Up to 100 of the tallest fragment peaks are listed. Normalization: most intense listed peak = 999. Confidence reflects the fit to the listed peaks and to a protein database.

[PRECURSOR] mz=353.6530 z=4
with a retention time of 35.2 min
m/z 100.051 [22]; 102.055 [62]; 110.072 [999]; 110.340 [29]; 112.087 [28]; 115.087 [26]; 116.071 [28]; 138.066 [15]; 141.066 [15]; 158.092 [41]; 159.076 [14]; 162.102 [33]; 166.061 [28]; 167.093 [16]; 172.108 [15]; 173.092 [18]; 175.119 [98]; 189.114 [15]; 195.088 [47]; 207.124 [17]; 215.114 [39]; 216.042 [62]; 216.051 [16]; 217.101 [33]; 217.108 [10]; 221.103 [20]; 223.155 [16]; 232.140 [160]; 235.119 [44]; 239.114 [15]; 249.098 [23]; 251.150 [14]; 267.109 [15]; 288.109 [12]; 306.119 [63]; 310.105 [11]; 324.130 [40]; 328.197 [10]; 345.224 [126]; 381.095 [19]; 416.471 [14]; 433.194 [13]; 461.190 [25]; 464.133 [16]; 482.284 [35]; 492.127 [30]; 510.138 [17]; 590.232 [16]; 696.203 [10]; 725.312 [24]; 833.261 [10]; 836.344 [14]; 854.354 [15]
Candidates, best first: {"PHGEHEY(+79.97)HLGR": "99%"}
Monoisotopic mass: 1410.5830 Da
Mass error: -0.1 ppm
Bonds covered: 7 of 10
Source protein: Ras/Rap GTPase-activating protein SynGAP (Syngap1, F6SEU4)
Location: 94-104
Taxon: Mus musculus
Residues the ladder does not order: P1-H2, G3-H5
Assignments: 175.119 -> y1 | 232.140 -> y2 | 345.224 -> y3 | 482.284 -> y4 | 725.312 -> y5 | 854.354 -> y6 | 235.119 -> b2 | 158.092 -> y1-17 | 215.114 -> y2-17 | 328.197 -> y3-17 | 836.344 -> y6-18 | 217.108 -> b2-18 | 207.124 -> a2 | 167.093 -> HG-28 internal | 195.088 -> HG internal | 223.155 -> HL-28 internal | 239.114 -> EH-28 internal | 249.098 -> EH-18 internal | 251.150 -> HL internal | 267.109 -> EH internal | 306.119 -> HGE-18 internal | 324.130 -> HGE internal | 381.095 -> Y(+79.97)H internal | 461.190 -> HGEH internal | 492.127 -> HEY(+79.97)-18 internal | 510.138 -> HEY(+79.97) internal | 102.055 -> imm(E) | 110.072 -> imm(H) | 112.087 -> imm(R-17) | 216.042 -> imm(Y(ph))

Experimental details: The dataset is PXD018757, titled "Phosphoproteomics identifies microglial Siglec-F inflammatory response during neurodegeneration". The sample comes from Mus musculus. Sample details: method: TMT labelled, phosphopeptide enrichment, LC-MS/MS; extract: phosphotyrosine enrichment. The protease here was trypsin. Fragmentation was done with HCD.